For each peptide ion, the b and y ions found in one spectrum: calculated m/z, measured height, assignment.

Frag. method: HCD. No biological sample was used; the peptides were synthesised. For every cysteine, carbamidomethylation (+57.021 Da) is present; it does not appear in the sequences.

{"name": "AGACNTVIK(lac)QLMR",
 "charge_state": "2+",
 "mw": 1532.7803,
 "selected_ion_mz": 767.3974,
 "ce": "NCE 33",
 "mzs": [129.0659, 175.1190, 200.1030, 306.1594, 419.2435, 547.3021, 747.4182, 860.5023, 959.5707, 1060.6183, 1174.6613],
 "intensities": [71, 234, 86, 162, 129, 285, 637, 999, 696, 469, 470],
 "ann": ["b2", "y1", "b3", "y2", "y3", "y4", "y5", "y6", "y7", "y8", "y9"]}

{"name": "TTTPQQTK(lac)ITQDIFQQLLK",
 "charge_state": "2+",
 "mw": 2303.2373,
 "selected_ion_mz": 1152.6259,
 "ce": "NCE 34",
 "mzs": [147.1128, 203.1026, 260.1969, 373.2809, 501.3395, 629.3981, 657.3203, 776.4665, 889.5505, 958.4840, 1001.0544, 1004.5775, 1071.5681, 1132.6361, 1233.6837, 1346.7678, 1546.8839, 1647.9316, 1775.9902],
 "intensities": [170, 45, 246, 195, 355, 214, 48, 517, 201, 63, 111, 247, 66, 186, 999, 544, 248, 250, 87],
 "ann": ["y1", "b2", "y2", "y3", "y4", "y5", "b6", "y6", "y7", "b8", "y16++", "y8", "b9", "y9", "y10", "y11", "y12", "y13", "y14"]}

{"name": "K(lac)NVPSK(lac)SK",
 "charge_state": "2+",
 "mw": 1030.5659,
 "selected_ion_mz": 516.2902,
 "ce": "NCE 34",
 "mzs": [147.1128, 234.1448, 309.6765, 315.1663, 414.2347, 434.2609, 521.2930, 618.3457, 831.4570],
 "intensities": [142, 57, 15, 759, 225, 67, 117, 999, 136],
 "ann": ["y1", "y2", "y5++", "b2", "b3", "y3", "y4", "y5", "y7"]}

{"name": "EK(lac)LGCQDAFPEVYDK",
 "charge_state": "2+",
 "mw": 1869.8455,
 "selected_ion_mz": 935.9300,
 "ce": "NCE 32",
 "mzs": [147.1128, 262.1397, 330.1660, 425.2031, 443.2500, 449.2213, 487.7160, 524.2715, 542.2533, 606.2826, 653.3141, 714.8087, 723.8321, 750.3668, 897.4352, 968.4724, 974.4247, 1083.4993, 1211.5579, 1428.6100],
 "intensities": [134, 203, 693, 375, 212, 5, 12, 258, 59, 71, 19, 31, 28, 999, 171, 254, 23, 151, 87, 63],
 "ann": ["y1", "y2", "b2", "y3", "b3", "y7++", "b8++", "y4", "y9++", "y10++", "y5", "y12++", "b12++", "y6", "y7", "y8", "b8", "y9", "y10", "y12"]}

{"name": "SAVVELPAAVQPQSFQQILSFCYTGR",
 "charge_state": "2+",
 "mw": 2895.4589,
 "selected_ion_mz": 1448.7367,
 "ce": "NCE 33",
 "mzs": [175.1190, 232.1404, 258.1448, 333.1881, 357.2133, 486.2558, 599.3399, 656.2820, 803.3505, 838.4669, 890.3825, 1003.4666, 1116.5507, 1244.6093, 1519.7362, 1606.7682, 1831.8796, 1959.9381],
 "intensities": [162, 109, 520, 145, 412, 472, 238, 277, 243, 134, 517, 344, 244, 151, 173, 178, 999, 331],
 "ann": ["y1", "y2", "b3", "y3", "b4", "b5", "b6", "y5", "y6", "b9", "y7", "y8", "y9", "y10", "y12", "y13", "y15", "y16"]}

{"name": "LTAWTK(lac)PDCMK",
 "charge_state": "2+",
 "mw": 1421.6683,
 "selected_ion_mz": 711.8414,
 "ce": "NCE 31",
 "mzs": [147.1128, 215.1390, 278.1533, 286.1761, 472.2554, 573.3031, 650.2637, 773.4192, 985.4989, 1276.5701],
 "intensities": [938, 999, 281, 463, 436, 203, 17, 103, 75, 8],
 "ann": ["y1", "b2", "y2", "b3", "b4", "b5", "y5", "b6", "b8", "b10"]}

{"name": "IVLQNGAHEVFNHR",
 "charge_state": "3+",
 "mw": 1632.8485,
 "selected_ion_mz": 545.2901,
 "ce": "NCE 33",
 "mzs": [175.1190, 213.1598, 312.1779, 326.2438, 401.2037, 426.2208, 469.7332, 505.2518, 533.7625, 573.2892, 590.7839, 654.8132, 672.3576, 711.3553, 760.8895, 801.4002, 938.4591, 1009.4962, 1066.5177, 1180.5607, 1308.6193],
 "intensities": [428, 405, 79, 20, 11, 72, 162, 39, 109, 219, 335, 187, 239, 999, 205, 337, 348, 84, 154, 265, 14],
 "ann": ["y1", "b2", "y2", "b3", "y6++", "y3", "y7++", "y8++", "y9++", "y4", "y10++", "y11++", "y5", "y12++", "y13++", "y6", "y7", "y8", "y9", "y10", "y11"]}

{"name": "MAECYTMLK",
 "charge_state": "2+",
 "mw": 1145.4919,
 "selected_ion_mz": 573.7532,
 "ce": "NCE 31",
 "mzs": [147.1128, 203.0849, 260.1969, 332.1275, 391.2374, 408.1931, 492.2850, 655.3484, 756.2691, 815.3790, 887.3096, 944.4216, 1015.4587],
 "intensities": [999, 466, 300, 138, 338, 131, 187, 145, 66, 354, 25, 462, 526],
 "ann": ["y1", "b2", "y2", "b3", "y3", "y6++", "y4", "y5", "b6", "y6", "b7", "y7", "y8"]}